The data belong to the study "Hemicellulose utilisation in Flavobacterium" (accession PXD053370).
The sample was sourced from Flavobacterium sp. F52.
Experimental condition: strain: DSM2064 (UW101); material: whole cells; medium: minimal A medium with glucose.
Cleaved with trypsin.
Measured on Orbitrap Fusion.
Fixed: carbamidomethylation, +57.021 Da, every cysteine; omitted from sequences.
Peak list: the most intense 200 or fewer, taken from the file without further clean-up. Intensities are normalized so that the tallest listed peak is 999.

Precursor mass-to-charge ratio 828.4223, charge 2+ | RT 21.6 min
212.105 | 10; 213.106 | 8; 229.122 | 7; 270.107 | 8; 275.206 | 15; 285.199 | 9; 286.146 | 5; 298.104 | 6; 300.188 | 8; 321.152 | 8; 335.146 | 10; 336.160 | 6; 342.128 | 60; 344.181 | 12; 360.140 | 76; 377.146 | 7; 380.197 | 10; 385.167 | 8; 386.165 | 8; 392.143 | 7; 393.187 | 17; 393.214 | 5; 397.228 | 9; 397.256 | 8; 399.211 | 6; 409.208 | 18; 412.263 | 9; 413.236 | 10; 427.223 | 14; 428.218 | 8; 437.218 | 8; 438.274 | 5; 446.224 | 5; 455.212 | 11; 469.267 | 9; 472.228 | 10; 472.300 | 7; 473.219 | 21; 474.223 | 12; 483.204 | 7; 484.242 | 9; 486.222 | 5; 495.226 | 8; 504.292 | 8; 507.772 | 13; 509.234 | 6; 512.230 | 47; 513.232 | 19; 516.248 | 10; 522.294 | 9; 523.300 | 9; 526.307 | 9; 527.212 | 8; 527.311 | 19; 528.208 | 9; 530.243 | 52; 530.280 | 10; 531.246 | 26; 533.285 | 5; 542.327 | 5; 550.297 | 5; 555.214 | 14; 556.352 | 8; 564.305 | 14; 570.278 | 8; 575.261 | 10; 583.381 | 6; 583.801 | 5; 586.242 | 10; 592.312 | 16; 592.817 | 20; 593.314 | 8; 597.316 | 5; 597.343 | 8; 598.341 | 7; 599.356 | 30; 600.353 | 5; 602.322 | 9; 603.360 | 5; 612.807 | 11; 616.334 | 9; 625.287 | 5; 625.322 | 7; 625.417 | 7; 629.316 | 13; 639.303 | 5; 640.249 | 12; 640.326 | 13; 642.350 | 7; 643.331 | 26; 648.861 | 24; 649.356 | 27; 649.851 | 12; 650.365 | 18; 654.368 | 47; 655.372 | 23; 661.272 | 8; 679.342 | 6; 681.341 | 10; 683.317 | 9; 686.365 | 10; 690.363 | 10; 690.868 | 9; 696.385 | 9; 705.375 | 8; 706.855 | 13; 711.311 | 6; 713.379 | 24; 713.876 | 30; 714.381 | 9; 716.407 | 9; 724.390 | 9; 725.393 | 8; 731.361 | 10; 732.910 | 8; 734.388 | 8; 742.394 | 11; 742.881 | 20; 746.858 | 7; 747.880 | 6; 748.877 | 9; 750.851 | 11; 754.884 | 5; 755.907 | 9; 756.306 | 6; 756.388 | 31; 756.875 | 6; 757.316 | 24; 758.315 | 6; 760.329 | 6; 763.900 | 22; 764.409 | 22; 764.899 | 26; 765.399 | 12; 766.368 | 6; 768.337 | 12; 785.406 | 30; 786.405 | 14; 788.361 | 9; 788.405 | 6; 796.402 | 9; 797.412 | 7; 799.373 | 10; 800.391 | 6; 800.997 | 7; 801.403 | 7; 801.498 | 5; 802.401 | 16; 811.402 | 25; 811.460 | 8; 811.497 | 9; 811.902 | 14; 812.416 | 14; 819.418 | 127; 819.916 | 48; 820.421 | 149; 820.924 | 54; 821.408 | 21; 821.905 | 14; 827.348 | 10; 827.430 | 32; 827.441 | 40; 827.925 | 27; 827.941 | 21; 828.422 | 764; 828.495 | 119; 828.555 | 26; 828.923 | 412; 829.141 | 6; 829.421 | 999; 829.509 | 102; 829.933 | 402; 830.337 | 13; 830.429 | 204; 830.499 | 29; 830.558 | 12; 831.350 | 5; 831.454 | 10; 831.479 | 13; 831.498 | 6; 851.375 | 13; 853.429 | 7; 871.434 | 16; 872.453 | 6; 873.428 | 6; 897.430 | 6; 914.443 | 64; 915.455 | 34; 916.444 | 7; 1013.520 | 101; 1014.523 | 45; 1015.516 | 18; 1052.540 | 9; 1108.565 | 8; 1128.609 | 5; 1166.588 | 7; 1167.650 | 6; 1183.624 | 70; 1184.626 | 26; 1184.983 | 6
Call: ETEIGIVEMGANHKK
Estimated probability: 99%
PTMs: none
Precursor mass error: -2.9 ppm
Matched intensity: 41%
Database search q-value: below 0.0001
Neutral mass: 1654.830 Da
Marked peaks: {"275.206": "y2", "342.128": "b3-H2O", "344.181": "internal TEI", "360.140": "b3", "412.263": "y3", "413.236": "internal EIGI", "455.212": "b4-H2O", "473.219": "b4", "474.223": "b4 M+1", "512.230": "b5-H2O", "513.232": "b5-H2O M+1", "526.307": "y4", "530.243": "b5", "531.246": "b5 M+1", "583.801": "y11-NH3^2", "592.312": "y11^2", "592.817": "y11^2 M+1", "593.314": "y11^2 M+2", "597.343": "y5", "598.341": "y5 M+1", "625.322": "b6-H2O", "643.331": "b6", "648.861": "y12^2", "654.368": "y6", "655.372": "y6 M+1", "713.379": "y13^2", "713.876": "y13^2 M+1", "714.381": "y13^2 M+2", "724.390": "b7-H2O", "725.393": "b7-H2O M+1", "742.394": "b7", "746.858": "b14-NH3^2", "754.884": "y14-H2O^2", "763.900": "y14^2", "764.409": "y14^2 M+1", "785.406": "y7", "786.405": "y7 M+1", "819.418": "parent-H2O^2", "819.916": "parent-H2O^2 M+1", "828.422": "parent^2", "828.923": "parent^2 M+1", "853.429": "b8-H2O", "871.434": "b8", "897.430": "y8-NH3", "914.443": "y8", "1013.520": "y9", "1014.523": "y9 M+1", "1166.588": "y11-NH3", "1183.624": "y11", "1184.626": "y11 M+1"}